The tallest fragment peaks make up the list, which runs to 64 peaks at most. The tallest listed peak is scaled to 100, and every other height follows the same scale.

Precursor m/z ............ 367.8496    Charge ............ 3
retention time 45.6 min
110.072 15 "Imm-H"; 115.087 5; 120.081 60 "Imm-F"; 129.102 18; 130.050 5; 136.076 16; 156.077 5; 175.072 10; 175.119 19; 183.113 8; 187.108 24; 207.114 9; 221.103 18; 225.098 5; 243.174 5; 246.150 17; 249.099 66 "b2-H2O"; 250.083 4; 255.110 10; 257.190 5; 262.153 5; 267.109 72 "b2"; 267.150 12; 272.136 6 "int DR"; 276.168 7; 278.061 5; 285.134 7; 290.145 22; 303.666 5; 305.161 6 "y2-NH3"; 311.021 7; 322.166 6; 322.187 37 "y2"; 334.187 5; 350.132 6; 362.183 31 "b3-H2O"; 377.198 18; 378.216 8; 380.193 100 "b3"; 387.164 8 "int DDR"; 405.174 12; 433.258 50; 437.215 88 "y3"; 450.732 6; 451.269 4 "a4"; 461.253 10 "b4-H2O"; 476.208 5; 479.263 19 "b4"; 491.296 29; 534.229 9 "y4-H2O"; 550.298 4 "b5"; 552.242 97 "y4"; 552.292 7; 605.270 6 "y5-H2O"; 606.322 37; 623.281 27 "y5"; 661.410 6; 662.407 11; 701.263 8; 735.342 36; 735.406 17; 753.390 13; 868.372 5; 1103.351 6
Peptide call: EHIVADDRF (prob. 99%)
PTMs: none; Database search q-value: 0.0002; Protein match: Lanosterol synthase (LSS, P48449); Residues: 321-329; Organism: Homo sapiens; Precursor neutral mass: 1100.527 Da; Order not shown by the fragments: E1-H2, R8-F9

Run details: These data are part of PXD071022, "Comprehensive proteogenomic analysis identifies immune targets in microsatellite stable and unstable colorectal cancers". Sampled organism(s): Homo sapiens. Sample details: material: primary tumor tissue (colon); clinical group: colorectal adenocarcinoma; extract: HLA class I peptides (W6/32 immunoprecipitation). These peptides were analyzed without prior protease digestion. The instrument used was Orbitrap Ascend.